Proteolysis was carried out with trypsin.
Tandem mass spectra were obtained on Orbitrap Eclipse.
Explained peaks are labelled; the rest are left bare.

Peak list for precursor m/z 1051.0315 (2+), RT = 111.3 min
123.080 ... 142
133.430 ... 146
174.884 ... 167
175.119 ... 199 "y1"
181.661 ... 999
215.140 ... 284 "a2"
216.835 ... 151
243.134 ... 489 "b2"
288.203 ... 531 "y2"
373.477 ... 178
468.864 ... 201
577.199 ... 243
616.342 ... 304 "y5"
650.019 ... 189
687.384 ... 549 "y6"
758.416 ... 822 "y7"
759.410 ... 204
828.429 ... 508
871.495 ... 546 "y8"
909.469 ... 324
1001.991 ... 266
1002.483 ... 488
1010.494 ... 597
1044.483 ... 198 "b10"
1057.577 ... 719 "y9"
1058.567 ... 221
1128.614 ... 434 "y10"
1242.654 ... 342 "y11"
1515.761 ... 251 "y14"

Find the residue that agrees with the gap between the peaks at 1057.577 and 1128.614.
That is a gap of 71.037, so it matches alanine (A) (residue mass 71.037).

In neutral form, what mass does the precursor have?
The neutral mass is 2100.048 Da, from (m/z − 1.00728) × 2.

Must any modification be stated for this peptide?
No modification to report.

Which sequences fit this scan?
LELTESDANAWIAAVNDLR
Assignment confidence: 0.99